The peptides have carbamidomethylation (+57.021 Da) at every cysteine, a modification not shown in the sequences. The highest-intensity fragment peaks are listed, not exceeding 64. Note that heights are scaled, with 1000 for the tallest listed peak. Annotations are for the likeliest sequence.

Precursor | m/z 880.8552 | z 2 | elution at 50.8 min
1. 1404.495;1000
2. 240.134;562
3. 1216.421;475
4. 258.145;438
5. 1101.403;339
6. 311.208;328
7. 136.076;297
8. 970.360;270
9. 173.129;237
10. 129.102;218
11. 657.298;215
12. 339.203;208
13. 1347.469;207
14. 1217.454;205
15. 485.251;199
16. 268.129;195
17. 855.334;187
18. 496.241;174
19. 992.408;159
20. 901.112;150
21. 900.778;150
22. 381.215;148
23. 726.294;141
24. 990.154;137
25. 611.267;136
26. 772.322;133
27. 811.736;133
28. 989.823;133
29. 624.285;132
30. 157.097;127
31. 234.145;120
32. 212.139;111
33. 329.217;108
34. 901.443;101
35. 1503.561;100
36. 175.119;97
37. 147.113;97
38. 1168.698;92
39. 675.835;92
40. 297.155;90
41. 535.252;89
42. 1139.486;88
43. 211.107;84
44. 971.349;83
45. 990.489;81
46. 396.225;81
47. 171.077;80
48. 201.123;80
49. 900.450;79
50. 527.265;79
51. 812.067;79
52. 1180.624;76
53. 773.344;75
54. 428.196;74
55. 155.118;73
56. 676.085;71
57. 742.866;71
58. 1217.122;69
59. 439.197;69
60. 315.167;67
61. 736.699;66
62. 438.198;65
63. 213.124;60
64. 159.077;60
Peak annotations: 1404.495 (y12), 240.134 (b3-H2O), 1216.421 (y10), 258.145 (b3), 1101.403 (y9), 970.360 (y8), 173.129 (internal TV-CO), 129.102 (a2), 339.203 (b4-H2O), 1347.469 (y11), 855.334 (y7), 496.241 (y4), 381.215 (y3), 726.294 (y6), 611.267 (y5), 157.097 (b2), 234.145 (y2), 1503.561 (y13), 147.113 (y1), 396.225 (b5-H2O), 201.123 (internal TV), 527.265 (b6-H2O), 315.167 (internal GTVG), 159.077 (internal GT)
Best candidate: VGTVGMDMDEDDDFSK [0.99]
PTMs: none; Chemical formula: C71H109N17O31S2; Calculated mass: 1759.6917 Da; Matched intensity: 54%; Backbone bonds with an ion: 14 of 15; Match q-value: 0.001; Species: Homo sapiens; Peptide ends: one end was not made by the enzyme

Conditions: The sample was sourced from Homo sapiens. Recorded for this sample: material: healthy skin; clinical group: healthy volunteer. enzyme=trypsin. MS/MS on Q Exactive, fragmentation by HCD.